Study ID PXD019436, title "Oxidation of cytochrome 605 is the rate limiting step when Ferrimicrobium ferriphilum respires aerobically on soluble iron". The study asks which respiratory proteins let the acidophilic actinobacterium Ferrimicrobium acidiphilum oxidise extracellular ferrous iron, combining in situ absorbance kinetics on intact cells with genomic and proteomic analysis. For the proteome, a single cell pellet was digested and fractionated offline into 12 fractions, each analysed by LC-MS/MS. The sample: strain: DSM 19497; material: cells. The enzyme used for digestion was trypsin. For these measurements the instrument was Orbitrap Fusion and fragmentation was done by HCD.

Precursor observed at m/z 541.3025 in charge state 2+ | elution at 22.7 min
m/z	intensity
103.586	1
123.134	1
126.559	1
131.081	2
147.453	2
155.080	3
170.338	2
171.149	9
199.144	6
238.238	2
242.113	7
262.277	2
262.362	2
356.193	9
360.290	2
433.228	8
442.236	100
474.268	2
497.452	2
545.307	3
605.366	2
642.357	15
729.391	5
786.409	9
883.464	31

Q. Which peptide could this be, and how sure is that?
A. VVPGSPAIGER (99%)

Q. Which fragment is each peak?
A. 474.268 y4; 545.307 y5; 642.357 y6; 729.391 y7; 786.409 y8; 883.464 y9; 442.236 y9^2; 199.144 b2; 356.193 y7-H2O^2; 433.228 y9-H2O^2; 171.149 a2; 155.080 internal-PG; 242.113 internal-PGS

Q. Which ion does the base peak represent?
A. Ion y9^2 is the peak at m/z 442.236: the last 9 residues (PGSPAIGER), charge 2+.